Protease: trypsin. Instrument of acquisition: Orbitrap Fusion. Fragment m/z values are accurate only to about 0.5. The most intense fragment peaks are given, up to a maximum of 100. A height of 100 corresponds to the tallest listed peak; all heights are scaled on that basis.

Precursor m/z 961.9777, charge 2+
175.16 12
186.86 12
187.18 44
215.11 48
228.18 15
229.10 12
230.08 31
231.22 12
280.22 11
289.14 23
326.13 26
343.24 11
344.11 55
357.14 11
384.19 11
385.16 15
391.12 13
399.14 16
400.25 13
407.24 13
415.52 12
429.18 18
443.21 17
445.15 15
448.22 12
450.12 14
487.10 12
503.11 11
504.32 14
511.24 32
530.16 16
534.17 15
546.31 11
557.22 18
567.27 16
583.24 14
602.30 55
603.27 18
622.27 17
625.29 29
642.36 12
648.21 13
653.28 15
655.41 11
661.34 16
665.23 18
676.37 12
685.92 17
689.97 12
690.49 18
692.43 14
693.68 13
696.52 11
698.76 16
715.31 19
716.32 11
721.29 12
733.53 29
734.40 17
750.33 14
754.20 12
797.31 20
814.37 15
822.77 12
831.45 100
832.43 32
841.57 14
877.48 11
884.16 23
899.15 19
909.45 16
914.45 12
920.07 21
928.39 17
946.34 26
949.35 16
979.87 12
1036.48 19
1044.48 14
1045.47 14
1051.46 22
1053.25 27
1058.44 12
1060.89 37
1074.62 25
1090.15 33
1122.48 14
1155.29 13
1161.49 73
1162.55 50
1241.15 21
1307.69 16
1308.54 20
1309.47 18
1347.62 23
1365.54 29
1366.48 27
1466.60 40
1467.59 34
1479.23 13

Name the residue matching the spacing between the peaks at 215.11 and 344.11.
The peaks are 129.00 apart, matching glutamate (E) with residue mass 129.04.

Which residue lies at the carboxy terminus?
Arginine, i.e. R.

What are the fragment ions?
y1 +R at 175.16; y2 +N at 289.14; y5 +TLV at 602.30; y8 +GGD at 831.45; y9 +D at 946.34; y11 +SQ at 1161.49; y12 +F at 1308.54; y13 +G at 1365.54; y14 +T at 1466.60; b2 +TL at 215.11; b3 +E at 344.11; y8-NH3 at 814.37; y9-H2O at 928.39; y13-H2O at 1347.62; b3-H2O at 326.13; a2 at 187.18; a4 at 429.18; y5 isotope at 603.27; y8 isotope at 832.43; y11 isotope at 1162.55; y12 isotope at 1309.47; y13 isotope at 1366.48; y14 isotope at 1467.59

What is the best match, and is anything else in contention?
{"TLELTGFSQDGGDTLVNR": "99%"}

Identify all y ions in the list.
y1, y2, y5, y8, y9, y11, y12, y13 and y14.

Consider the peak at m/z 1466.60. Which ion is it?
The m/z 1466.60 peak is y14, meaning the last 14 residues (TGFSQDGGDTLVNR), charge 1+.